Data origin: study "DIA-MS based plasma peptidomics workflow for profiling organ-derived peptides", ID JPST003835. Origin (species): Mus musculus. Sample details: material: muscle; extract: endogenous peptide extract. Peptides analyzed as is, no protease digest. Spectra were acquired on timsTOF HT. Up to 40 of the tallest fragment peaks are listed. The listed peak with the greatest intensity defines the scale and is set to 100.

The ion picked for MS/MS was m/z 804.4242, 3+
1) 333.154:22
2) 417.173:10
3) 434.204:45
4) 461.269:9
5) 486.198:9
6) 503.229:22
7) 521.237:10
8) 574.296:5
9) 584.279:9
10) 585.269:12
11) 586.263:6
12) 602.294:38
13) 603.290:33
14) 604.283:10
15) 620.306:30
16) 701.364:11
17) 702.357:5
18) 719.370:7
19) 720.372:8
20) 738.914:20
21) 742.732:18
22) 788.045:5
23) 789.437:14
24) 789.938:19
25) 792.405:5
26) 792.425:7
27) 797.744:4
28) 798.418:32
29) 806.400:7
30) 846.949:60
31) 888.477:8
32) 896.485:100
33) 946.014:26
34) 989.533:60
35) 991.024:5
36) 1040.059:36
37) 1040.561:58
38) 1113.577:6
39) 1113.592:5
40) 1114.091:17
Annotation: y16^2+ (896.485) | y18^2+ (989.533) | y15^2+ (846.949) | b19^2+ isotope (1040.561) | b4 (434.204) | b6-H2O (602.294) | b19^2+ (1040.059) | b15^2+ (798.418) | b6 (620.306) | y17^2+ (946.014) | b3 (333.154) | b5-H2O (503.229) | y13^2+ (738.914) | y14^2+ isotope (789.938) | y20^3+ (742.732) | y14^2+ (789.437) | b7-H2O (701.364) | b4-NH3 (417.173) | b5 (521.237) | y4 (461.269) | b7 (719.370) | y20^2+ (1113.592)
Peptide: ANFTSVVDTPEIIHAQQVKNLS
Reliability: 0.99
Other contenders: none in contention
Modified residues: none
Elemental formula: C106H171N29O35
Calculated monoisotopic mass: 2410.2492 Da
Share of listed intensity explained: 80%
Cleavages seen: 11 of 21
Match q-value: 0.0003
Residues whose order the peaks leave open: A1-N2, P10-A15, Q16-V18, N20-S22